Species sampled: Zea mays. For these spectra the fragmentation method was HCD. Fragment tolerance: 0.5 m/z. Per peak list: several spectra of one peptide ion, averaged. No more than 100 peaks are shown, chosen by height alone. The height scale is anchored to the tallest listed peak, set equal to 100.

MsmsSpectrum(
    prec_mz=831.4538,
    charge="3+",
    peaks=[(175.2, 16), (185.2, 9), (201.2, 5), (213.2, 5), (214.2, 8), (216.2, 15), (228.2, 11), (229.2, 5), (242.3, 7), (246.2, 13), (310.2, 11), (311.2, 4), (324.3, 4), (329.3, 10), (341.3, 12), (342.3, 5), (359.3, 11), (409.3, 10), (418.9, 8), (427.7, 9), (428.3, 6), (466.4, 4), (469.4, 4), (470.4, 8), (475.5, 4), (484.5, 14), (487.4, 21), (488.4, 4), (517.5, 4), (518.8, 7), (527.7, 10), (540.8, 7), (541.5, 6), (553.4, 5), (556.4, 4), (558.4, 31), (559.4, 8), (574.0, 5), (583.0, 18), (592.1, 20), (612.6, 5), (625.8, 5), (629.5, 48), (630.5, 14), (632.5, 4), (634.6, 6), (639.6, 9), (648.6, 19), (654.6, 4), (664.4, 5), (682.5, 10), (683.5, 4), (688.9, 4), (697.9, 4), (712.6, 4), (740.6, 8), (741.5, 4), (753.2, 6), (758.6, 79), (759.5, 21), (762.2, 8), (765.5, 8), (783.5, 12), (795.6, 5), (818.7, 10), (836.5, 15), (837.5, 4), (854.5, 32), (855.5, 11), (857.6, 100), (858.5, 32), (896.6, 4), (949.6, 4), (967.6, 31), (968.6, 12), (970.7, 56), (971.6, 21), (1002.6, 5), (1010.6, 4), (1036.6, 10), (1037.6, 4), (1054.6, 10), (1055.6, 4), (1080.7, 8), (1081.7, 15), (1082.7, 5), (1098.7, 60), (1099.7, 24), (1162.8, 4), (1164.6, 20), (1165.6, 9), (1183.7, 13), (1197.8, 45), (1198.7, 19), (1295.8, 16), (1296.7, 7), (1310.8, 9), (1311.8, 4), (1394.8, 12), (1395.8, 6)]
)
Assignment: ATHVGSETALSQIVQLVEAAQLAR
Assignment confidence: almost certain
Chemical formula: C107H182N32O36 | Calculated monoisotopic mass: 2491.3395 Da | Share of listed intensity explained: 83% | Cleavages seen: 21 of 23 | Order not shown by the fragments: A1-H3
Interpreted peaks: 175.2: y1, 228.2: y2-H2O, 246.2: y2, 310.2: b3, 341.3: y3-H2O, 359.3: y3, 409.3: b4, 427.7: b9²⁺, 466.4: b5, 469.4: y4-H2O, 470.4: y4-NH3, 484.5: b10²⁺, 487.4: y4, 488.4: y4 M+1, 553.4: b6, 558.4: y5, 559.4: y5 M+1, 583.0: b12-H2O²⁺, 592.1: b12²⁺, 629.5: y6, 630.5: y6 M+1, 639.6: b13-H2O²⁺, 648.6: b13²⁺, 664.4: b7-H2O, 682.5: b7, 683.5: b7 M+1, 697.9: b14²⁺, 740.6: y7-H2O, 758.6: y7, 759.5: y7 M+1, 762.2: b15²⁺, 765.5: b8-H2O, 783.5: b8, 818.7: b16²⁺, 836.5: b9-H2O, 837.5: b9-H2O M+1, 854.5: b9, 857.6: y8, 858.5: y8 M+1, 949.6: b10-H2O, 967.6: b10, 968.6: b10 M+1, 970.7: y9, 971.6: y9 M+1, 1036.6: b11-H2O, 1037.6: b11-H2O M+1, 1054.6: b11, 1055.6: b11 M+1, 1080.7: y10-H2O, 1081.7: y10-NH3, 1082.7: y10-NH3 M+1, 1098.7: y10, 1099.7: y10 M+1, 1164.6: b12-H2O, 1165.6: b12-H2O M+1, 1197.8: y11, 1198.7: y11 M+1, 1295.8: b13, 1296.7: b13 M+1, 1310.8: y12, 1311.8: y12 M+1, 1394.8: b14, 1395.8: b14 M+1